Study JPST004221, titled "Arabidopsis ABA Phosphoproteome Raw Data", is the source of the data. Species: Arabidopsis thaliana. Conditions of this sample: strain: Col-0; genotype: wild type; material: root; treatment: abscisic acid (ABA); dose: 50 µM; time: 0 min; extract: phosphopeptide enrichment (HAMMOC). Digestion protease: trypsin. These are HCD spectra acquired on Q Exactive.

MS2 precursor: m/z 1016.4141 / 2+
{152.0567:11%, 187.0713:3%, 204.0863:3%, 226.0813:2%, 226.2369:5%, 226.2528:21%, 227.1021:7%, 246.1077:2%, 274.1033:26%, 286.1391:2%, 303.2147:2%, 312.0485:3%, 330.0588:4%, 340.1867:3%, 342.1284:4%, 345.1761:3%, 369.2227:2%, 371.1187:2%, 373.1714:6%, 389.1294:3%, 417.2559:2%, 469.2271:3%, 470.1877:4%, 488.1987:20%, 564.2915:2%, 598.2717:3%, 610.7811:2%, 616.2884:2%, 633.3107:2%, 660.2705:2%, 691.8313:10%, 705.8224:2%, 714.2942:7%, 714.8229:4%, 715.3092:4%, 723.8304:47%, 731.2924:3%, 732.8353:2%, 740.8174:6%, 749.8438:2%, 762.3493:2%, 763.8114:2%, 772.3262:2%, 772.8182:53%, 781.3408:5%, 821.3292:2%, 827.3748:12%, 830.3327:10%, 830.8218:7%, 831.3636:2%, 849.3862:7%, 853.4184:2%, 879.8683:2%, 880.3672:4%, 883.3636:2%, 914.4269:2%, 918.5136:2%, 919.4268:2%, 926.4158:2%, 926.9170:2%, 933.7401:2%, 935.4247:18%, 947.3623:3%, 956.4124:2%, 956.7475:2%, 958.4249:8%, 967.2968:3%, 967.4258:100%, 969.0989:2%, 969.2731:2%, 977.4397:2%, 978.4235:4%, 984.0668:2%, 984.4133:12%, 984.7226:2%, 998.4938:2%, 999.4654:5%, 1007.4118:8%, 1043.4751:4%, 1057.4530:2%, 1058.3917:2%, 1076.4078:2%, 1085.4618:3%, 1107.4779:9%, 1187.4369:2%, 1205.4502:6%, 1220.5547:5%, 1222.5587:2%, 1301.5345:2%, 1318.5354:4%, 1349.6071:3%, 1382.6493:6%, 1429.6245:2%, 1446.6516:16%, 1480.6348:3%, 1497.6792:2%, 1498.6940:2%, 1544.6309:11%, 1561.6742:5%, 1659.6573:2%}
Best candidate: SGEVDPEIEESES(ph)M(ox)NRK
P(correct): 98%
PTMs: phosphorylation on S13 and oxidation on M14
Formula: C77H127N22O38PS
Monoisotopic mass: 2030.8140 Da
Precursor mass error: -0.2 ppm
Intensity explained: 73%
Bonds covered: 11 of 16
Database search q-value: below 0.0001
Neutral mass: 2030.814 Da
Annotation:
- 187.0713: internal-GE
- 227.1021: internal-PE
- 246.1077: a3
- 274.1033: b3
- 286.1391: internal-GEV
- 303.2147: y2
- 340.1867: internal-PEI
- 342.1284: internal-DPE
- 345.1761: a4
- 373.1714: b4
- 417.2559: y3
- 469.2271: internal-PEIE
- 470.1877: b5-H2O
- 488.1987: b5
- 564.2915: y4
- 598.2717: internal-PEIEE
- 610.7811: y10-H3PO4 2+
- 633.3107: y5-H3PO4
- 714.2942: b7
- 723.8304: y12-H3PO4 2+
- 731.2924: y5
- 740.8174: y12-CH4SO 2+
- 762.3493: y6-H3PO4
- 763.8114: y12-H2O 2+
- 772.8182: y12 2+
- 781.3408: y13-H3PO4 2+
- 821.3292: y13-H2O 2+
- 827.3748: b8
- 830.3327: y13 2+
- 849.3862: y7-H3PO4
- 879.8683: y14 2+
- 880.3672: y14 2+ iso1
- 883.3636: y7-CH4SO
- 947.3623: y7
- 956.4124: b9
- 967.4258: prec-H3PO4 2+
- 978.4235: y8-H3PO4
- 984.4133: prec-CH4SO 2+
- 1007.4118: prec-H2O 2+
- 1058.3917: y8-H2O
- 1076.4078: y8
- 1085.4618: b10
- 1107.4779: y9-H3PO4
- 1187.4369: y9-H2O
- 1205.4502: y9
- 1220.5547: y10-H3PO4
- 1301.5345: b12
- 1318.5354: y10
- 1349.6071: y11-H3PO4
- 1446.6516: y12-H3PO4
- 1480.6348: y12-CH4SO
- 1544.6309: y12
- 1561.6742: y13-H3PO4
- 1659.6573: y13